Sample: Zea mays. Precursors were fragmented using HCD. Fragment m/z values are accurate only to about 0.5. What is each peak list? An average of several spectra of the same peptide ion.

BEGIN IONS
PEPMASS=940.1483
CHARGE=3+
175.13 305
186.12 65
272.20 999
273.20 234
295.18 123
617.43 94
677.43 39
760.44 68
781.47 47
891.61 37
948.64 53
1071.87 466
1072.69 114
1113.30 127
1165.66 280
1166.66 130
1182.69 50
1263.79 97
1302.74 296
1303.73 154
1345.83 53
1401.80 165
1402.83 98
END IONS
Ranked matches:
* M[Oxidation]FPTAITLGNNQIVHGQSLYVGTQGR (0.90)
Modifications: oxidation on M1 | Cleavages seen: 9 of 25 | Order not fixed by the main ion series: M1-F2, P3-I6, T7-L8, N10-I13, G16-Y20, V21-G25
Peak identities:
175.13  y1
295.18  b2
617.43  y6
677.43  b6
760.44  b7-H2O
891.61  b8
948.64  b9
1071.87  y20++
1165.66  y11
1166.66  y11 M+1
1302.74  y12
1303.73  y12 M+1
1401.80  y13
1402.83  y13 M+1